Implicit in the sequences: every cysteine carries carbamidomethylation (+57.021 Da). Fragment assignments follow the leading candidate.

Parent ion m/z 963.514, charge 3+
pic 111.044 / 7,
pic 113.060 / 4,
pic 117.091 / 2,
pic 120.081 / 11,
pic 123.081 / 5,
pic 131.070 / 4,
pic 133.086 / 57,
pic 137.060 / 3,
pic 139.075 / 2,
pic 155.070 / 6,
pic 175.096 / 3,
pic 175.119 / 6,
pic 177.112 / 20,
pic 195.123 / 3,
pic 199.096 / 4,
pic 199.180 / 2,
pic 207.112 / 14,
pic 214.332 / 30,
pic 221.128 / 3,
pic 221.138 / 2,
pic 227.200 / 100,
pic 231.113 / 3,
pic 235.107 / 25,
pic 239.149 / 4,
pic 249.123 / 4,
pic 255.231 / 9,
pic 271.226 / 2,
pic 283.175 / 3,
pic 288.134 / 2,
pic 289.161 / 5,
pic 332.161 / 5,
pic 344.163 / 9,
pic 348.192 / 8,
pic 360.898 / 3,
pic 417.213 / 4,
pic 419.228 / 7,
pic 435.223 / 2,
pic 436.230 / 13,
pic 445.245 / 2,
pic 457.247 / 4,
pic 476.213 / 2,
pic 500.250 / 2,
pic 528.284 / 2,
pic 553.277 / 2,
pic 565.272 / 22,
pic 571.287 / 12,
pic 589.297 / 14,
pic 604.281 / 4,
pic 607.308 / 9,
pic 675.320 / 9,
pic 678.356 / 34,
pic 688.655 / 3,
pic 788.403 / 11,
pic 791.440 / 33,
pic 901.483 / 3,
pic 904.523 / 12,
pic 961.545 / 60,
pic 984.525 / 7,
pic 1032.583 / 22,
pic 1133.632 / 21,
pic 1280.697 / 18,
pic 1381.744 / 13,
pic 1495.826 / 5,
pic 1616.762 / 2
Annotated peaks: 120.081: F immonium | 175.119: y1 | 207.112: a2 | 221.128: int. TF-CO | 231.113: int. TF-H2O | 235.107: b2 | 249.123: int. TF | 289.161: y2 | 332.161: int. IM[+15.9949]A | 344.163: int. PVM[+15.9949] | 348.192: b3 | 417.213: b4-H2O | 435.223: b4 | 436.230: y3 | 445.245: int. IM[+15.9949]AL | 457.247: int. PVM[+15.9949]I | 565.272: y4 | 589.297: b6-H2O | 604.281: int. PVM[+15.9949]IM[+15.9949] | 607.308: b6 | 675.320: int. PVM[+15.9949]IM[+15.9949]A | 678.356: y5 | 791.440: y6 | 904.523: y7 | 961.545: y8 | 1032.583: y9 | 1133.632: y10 | 1280.697: y11 | 1381.744: y12
Top candidate: SFLSTAPVM[+15.9949]IM[+15.9949]ALLTFTAGILIEFNR, probability 99%
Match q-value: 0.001
Protein: Photosystem I reaction center subunit IX (psaJ, Q55329)
Protein positions: 6-31
Species: Synechocystis sp.

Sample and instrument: The biological source of the sample is Synechocystis sp. PCC 6803. Experimental condition: strain: PCC 6803; material: cells; genotype: wild type with plasmid pVZ322S expressing Slr1079-3xFLAG; treatment: bait: Slr1079-3xFLAG; time: 24 h after rhamnose induction; medium: CD medium (high-density cultivation); extract: anti-FLAG co-immunoprecipitation eluate. The protein sample was treated with trypsin for digestion. The experiment used Q Exactive HF as its mass spectrometer. Fragments with a clear isotope pattern were recalculated as singly charged ions.